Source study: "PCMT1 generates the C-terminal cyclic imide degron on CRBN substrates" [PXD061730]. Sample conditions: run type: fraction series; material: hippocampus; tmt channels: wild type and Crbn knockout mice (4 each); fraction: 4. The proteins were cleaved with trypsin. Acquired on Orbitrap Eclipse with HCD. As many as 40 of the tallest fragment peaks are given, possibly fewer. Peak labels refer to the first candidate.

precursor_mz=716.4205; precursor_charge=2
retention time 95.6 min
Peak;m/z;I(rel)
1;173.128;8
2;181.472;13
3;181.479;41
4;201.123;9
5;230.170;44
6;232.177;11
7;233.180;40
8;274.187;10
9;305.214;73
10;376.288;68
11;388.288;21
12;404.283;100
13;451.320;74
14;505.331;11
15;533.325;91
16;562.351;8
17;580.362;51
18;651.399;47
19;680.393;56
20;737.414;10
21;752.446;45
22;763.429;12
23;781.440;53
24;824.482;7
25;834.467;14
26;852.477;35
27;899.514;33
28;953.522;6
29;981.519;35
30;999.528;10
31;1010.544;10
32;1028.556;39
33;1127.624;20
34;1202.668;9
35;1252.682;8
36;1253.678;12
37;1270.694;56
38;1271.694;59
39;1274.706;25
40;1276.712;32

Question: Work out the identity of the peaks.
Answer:
- y1, 451.320
- y2, 580.362
- y3, 651.399
- y4, 752.446
- y5, 899.514
- y6, 1028.556
- b1, 404.283
- b2, 533.325
- b3, 680.393
- b4, 781.440
- b5, 852.477
- b6, 981.519
- y2-18, 562.351
- y6-18, 1010.544
- b4-18, 763.429
- b5-18, 834.467
- a1, 376.288
- a2, 505.331
- a5, 824.482
- a6, 953.522
- intact tag, 305.214

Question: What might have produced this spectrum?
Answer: [+304.2071]-VEFTAEK[+304.2071]
Confidence in the match: 99%
Other candidates: none found

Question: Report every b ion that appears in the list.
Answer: b1, b2, b3, b4, b5 and b6.

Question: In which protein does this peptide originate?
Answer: Nuclear pore complex protein Nup50 (Nup50, Q9JIH2, Mus musculus), residues 250 to 256.

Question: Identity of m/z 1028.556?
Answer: Ion: y6. m/z: 1028.556. Corresponds to the last 6 residues (EFTAEK), charge 1+.

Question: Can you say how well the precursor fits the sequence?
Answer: Theory gives m/z 716.4206; the error is then -0.1 ppm.